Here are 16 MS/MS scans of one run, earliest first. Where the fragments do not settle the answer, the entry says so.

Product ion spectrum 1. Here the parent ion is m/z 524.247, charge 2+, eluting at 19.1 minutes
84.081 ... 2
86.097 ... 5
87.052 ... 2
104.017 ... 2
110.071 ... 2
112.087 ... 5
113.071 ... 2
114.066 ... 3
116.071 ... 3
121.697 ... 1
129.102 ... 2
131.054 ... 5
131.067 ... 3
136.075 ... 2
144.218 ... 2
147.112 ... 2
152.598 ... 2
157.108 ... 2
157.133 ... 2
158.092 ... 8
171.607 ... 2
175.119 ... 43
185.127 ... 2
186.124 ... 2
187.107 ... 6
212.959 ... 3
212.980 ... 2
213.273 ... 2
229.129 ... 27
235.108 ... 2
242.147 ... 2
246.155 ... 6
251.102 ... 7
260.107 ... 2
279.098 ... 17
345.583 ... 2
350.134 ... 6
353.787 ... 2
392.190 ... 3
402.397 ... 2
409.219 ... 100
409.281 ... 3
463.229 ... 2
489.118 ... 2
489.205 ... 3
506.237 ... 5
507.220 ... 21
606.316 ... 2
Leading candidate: not identified

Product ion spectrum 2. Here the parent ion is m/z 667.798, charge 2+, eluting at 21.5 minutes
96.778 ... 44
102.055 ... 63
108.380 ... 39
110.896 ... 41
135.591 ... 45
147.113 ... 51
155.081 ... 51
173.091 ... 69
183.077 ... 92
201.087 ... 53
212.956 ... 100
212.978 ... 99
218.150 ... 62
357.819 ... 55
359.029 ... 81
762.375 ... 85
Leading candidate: EAENEC[+71.0371]EQLAK - 85%
Annotation:
147.113  y1
218.150  y2
762.375  y6
201.087  b2
183.077  b2-H2O
102.055  a1
173.091  a2

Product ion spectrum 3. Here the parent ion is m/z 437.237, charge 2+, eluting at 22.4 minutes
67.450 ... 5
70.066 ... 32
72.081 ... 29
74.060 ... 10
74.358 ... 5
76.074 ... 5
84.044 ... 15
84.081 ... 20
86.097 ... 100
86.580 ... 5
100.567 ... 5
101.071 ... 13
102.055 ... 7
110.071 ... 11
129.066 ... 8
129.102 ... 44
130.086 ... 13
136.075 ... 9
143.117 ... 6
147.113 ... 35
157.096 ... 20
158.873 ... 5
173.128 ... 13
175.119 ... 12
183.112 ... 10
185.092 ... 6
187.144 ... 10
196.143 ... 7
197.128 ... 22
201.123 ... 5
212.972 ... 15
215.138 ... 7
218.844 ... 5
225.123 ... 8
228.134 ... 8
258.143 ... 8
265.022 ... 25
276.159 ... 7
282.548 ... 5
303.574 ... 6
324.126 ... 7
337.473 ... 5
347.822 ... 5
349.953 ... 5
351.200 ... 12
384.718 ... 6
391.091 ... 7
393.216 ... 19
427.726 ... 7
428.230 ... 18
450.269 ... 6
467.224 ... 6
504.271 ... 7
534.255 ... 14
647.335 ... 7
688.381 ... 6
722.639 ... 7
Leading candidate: none found

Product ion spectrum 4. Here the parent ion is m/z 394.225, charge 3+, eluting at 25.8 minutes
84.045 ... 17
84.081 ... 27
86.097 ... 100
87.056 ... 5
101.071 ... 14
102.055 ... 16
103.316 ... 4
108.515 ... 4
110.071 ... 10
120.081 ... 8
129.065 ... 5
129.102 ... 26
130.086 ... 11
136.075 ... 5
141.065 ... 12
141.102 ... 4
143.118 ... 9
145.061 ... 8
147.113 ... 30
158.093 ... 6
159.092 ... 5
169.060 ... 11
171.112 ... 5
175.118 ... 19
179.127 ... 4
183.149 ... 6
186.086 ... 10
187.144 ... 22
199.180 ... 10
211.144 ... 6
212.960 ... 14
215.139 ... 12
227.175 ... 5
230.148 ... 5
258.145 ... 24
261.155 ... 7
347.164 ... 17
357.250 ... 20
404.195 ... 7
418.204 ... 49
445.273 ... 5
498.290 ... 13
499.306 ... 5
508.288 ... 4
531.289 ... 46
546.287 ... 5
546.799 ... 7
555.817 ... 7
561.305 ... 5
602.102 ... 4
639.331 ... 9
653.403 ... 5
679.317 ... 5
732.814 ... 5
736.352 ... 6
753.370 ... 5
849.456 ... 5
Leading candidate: no reliable match

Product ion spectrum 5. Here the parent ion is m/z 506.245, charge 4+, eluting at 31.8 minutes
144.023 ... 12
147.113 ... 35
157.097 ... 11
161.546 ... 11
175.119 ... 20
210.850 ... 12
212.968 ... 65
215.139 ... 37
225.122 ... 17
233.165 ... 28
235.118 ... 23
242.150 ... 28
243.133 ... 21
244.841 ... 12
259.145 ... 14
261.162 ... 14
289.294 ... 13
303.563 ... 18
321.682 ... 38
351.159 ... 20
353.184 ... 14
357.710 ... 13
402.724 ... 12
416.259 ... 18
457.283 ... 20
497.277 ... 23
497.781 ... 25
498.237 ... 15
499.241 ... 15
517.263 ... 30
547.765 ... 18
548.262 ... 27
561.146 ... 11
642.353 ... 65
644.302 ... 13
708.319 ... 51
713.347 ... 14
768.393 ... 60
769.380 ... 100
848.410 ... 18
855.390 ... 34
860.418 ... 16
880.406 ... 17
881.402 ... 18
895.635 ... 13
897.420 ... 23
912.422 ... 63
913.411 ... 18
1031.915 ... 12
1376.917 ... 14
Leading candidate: unassigned

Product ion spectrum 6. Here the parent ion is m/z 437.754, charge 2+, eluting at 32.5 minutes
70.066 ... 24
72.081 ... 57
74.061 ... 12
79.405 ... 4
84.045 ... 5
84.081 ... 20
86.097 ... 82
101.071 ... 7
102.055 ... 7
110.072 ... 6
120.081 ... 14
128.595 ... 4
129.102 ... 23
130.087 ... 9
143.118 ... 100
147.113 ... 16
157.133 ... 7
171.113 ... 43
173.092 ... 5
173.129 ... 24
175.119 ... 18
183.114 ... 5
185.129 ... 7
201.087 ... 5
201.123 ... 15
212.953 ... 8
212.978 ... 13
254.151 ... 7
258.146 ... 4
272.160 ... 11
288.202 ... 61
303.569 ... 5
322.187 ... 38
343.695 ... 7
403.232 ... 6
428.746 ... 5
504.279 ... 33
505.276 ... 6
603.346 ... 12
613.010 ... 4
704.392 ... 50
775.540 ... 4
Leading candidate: AVTVTDLR - 95%
Annotation:
175.119  y1
288.202  y2
403.232  y3
504.279  y4
603.346  y5
704.392  y6
171.113  b2
272.160  b3
343.695  y6-H2O++
254.151  b3-H2O
143.118  a2
428.746  parent-H2O++
173.129  internal VT-CO
183.114  internal VT-H2O
201.123  internal VT
72.081  V immonium
74.061  T immonium
86.097  L/I immonium

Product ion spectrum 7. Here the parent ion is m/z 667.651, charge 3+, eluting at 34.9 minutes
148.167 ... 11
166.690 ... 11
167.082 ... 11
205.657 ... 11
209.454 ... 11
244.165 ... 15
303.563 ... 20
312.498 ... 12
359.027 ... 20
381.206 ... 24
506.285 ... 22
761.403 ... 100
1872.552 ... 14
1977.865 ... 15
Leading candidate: unknown

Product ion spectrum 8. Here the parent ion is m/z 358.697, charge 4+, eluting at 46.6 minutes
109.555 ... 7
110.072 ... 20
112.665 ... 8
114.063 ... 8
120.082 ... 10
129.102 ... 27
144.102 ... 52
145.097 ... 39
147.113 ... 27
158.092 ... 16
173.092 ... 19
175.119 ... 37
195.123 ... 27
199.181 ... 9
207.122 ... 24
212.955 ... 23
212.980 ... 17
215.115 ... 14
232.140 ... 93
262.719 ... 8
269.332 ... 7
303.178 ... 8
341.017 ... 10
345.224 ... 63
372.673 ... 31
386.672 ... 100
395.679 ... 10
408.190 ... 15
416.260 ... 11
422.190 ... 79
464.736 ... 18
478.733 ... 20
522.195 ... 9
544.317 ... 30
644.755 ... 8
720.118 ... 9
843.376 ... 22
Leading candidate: unknown

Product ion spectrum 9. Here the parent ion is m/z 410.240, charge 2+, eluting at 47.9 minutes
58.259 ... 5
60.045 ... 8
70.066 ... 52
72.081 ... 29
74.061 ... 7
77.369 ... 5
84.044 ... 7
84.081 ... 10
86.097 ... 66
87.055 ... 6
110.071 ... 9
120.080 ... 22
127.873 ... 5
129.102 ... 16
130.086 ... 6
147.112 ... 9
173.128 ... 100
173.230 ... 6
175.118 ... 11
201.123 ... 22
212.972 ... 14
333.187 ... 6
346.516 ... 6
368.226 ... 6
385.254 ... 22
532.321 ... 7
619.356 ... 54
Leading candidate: SISFLPR - 65%
Annotation:
175.118  y1
385.254  y3
532.321  y4
619.356  y5
201.123  b2
368.226  y3-NH3
60.045  a1
173.128  a2
70.066  P immonium
86.097  L/I immonium
120.080  F immonium

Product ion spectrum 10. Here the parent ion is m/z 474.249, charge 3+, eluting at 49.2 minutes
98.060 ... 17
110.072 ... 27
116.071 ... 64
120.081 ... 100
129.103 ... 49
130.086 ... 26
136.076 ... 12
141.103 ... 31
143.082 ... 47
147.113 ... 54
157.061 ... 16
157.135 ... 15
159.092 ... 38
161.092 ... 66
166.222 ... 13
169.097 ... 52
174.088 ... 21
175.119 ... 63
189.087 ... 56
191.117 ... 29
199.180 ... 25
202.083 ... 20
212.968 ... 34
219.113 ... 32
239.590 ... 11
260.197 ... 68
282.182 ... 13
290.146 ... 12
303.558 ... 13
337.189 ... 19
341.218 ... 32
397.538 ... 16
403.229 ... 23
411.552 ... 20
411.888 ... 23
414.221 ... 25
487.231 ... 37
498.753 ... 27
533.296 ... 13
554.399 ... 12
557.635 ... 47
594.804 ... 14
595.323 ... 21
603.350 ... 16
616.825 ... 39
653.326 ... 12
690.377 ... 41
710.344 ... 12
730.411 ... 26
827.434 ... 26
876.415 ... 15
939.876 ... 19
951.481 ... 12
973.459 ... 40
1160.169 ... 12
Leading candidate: unknown

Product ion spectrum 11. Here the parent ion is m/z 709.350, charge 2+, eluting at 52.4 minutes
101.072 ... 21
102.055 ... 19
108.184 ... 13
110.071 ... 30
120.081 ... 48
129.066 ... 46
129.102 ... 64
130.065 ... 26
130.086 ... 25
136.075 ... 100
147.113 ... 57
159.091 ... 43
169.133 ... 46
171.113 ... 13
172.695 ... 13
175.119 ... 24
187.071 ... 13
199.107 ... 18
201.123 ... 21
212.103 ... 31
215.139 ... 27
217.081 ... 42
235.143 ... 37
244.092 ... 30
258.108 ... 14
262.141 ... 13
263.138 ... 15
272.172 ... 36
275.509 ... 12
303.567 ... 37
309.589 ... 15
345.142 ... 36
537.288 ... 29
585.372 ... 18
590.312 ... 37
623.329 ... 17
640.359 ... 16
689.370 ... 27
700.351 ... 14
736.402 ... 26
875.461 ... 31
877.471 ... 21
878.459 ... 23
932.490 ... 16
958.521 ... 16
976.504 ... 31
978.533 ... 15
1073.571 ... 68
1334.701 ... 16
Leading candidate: [+42.0106]-NSTPRDAPAPGHR - 15%; else GEAEDMLMRIPR - 10%
The evidence is split between these peptides.
Annotation for the first candidate:
175.119  y1
537.288  y5
976.504  y9
244.092  b2
345.142  b3
129.066  a1
110.071  H immonium

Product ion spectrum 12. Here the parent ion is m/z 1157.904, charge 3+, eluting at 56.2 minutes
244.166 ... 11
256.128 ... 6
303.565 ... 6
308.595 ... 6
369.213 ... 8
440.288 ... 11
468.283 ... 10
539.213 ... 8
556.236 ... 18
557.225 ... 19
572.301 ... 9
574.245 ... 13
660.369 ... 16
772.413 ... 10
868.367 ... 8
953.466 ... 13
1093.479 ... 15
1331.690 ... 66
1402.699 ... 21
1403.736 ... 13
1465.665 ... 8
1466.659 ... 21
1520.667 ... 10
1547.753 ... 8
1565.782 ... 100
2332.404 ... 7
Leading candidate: no confident match

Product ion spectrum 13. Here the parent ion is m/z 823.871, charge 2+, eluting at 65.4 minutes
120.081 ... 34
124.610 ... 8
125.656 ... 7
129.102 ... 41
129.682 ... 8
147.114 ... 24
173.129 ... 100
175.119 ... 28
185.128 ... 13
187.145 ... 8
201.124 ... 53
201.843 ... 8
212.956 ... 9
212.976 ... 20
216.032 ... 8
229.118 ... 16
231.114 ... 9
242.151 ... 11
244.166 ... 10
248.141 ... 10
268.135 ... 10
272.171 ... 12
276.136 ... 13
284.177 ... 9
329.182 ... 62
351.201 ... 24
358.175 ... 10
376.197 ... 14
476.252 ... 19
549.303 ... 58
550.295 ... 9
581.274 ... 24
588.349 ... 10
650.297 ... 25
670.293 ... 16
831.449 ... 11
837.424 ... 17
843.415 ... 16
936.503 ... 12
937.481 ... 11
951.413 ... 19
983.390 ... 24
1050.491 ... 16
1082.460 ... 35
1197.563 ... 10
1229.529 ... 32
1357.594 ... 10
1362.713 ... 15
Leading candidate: unknown

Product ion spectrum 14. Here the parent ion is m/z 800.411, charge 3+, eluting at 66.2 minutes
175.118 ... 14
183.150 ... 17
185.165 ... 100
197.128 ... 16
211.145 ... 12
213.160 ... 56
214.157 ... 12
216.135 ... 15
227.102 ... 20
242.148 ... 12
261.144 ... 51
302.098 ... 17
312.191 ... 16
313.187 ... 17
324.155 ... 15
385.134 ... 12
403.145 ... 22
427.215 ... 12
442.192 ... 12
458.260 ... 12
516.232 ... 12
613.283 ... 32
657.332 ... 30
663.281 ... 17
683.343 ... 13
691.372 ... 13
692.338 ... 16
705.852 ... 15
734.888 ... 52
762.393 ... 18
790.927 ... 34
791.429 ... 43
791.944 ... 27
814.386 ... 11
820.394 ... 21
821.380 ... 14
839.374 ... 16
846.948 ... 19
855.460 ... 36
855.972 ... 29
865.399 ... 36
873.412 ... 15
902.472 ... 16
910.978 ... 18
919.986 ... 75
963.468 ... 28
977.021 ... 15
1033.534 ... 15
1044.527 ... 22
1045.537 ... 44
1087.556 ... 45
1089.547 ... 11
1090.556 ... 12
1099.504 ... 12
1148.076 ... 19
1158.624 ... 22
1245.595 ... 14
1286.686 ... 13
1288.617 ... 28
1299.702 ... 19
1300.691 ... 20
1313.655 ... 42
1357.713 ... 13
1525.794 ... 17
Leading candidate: no reliable match

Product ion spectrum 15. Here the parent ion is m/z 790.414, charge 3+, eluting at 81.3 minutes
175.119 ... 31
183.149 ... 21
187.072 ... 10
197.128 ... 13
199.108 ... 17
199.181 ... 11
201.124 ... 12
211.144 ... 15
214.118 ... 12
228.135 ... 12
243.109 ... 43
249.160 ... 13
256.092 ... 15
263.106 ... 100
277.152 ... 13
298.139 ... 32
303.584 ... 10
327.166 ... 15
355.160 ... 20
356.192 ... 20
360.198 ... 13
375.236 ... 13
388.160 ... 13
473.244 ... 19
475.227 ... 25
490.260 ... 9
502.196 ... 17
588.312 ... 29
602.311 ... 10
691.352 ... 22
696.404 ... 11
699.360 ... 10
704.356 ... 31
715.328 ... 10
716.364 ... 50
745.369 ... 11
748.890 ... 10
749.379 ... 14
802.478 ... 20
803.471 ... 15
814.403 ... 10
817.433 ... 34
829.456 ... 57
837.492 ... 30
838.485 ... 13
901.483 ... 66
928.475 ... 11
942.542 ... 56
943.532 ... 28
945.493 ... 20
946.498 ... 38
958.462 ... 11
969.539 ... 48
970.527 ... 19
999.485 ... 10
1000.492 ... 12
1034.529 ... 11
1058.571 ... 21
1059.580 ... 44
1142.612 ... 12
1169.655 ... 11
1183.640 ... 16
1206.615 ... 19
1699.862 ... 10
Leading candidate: unassigned

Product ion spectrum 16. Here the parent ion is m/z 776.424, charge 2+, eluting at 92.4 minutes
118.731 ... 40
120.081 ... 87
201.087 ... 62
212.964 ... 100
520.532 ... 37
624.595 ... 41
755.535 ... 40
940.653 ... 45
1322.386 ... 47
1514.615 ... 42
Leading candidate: not identified

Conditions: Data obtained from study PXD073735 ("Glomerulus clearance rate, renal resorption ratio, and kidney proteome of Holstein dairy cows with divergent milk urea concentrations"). Sampled organism(s): Bos taurus. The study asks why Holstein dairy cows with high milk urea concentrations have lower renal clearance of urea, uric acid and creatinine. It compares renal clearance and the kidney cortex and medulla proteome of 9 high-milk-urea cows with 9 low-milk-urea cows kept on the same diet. Sample details: strain: German Holstein; material: kidney cortex and medulla; medium: total mixed ration, 15% crude protein. Protease used: trypsin. Tandem mass spectra were obtained on Q Exactive HF.